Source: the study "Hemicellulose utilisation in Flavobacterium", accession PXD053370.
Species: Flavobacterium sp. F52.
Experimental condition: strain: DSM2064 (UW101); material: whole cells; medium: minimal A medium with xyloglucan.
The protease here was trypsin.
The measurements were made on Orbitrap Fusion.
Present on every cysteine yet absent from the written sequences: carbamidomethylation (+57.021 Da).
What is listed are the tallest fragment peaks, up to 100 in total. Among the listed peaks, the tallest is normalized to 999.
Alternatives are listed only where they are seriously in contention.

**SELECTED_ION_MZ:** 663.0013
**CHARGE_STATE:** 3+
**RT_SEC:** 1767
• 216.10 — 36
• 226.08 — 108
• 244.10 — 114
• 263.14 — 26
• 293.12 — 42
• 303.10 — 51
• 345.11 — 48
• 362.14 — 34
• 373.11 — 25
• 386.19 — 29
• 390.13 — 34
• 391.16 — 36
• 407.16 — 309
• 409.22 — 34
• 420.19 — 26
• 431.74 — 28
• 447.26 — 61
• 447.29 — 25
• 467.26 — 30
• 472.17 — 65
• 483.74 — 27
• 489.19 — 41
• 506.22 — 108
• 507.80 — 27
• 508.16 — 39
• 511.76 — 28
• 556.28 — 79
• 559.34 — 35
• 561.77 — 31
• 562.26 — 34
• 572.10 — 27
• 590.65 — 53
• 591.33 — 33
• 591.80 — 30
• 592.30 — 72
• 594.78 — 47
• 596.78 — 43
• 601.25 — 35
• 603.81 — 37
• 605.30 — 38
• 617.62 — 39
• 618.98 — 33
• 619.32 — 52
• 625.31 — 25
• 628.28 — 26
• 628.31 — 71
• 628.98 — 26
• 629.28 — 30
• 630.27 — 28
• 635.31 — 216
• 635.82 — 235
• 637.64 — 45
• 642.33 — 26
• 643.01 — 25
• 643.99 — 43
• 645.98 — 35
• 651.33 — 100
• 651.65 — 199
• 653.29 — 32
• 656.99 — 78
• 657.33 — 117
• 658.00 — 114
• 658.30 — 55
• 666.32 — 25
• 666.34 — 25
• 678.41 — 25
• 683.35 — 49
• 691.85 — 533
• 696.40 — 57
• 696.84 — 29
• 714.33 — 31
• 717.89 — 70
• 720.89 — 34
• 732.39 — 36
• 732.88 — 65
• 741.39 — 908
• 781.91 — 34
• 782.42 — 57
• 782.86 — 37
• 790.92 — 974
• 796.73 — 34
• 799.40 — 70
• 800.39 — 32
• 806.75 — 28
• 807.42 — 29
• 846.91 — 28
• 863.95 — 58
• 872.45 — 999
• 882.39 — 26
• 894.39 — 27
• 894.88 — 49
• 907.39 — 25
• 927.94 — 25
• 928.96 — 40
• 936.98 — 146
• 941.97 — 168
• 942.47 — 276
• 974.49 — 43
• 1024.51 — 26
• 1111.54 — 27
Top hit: NEYVVLSAHYDHIGIEK (firm, 99%)
Modifications: none; Elemental formula: C90H135N23O28; Calculated monoisotopic mass: 1985.9847 Da; Precursor mass error: -1.3 ppm; Matched intensity: 63%; Observed mass: 1985.982 Da; Order not fixed by the main ion series: Y10-D11, I13-K17
Peak annotations:
b2-H2O 226.08
b2 244.10
int. YV 263.14
b3-NH3 390.13
b3 407.16
int. LSAH 409.22
b4-NH3 489.19
b4 506.22
y9^2 556.28
y5 559.34
y10^2 591.80
b5 605.30
y11^2 635.31
y11^2 M+1 635.82
p-H2O^3 656.99
p-NH3^3 657.33
y12^2 691.85
y6 696.40
y13-H2O^2 732.39
y13-NH3^2 732.88
y13^2 741.39
y14-H2O^2 781.91
y14-NH3^2 782.42
y14^2 790.92
y15-NH3^2 863.95
y15^2 872.45
y16^2 936.98
y8 974.49
y9 1111.54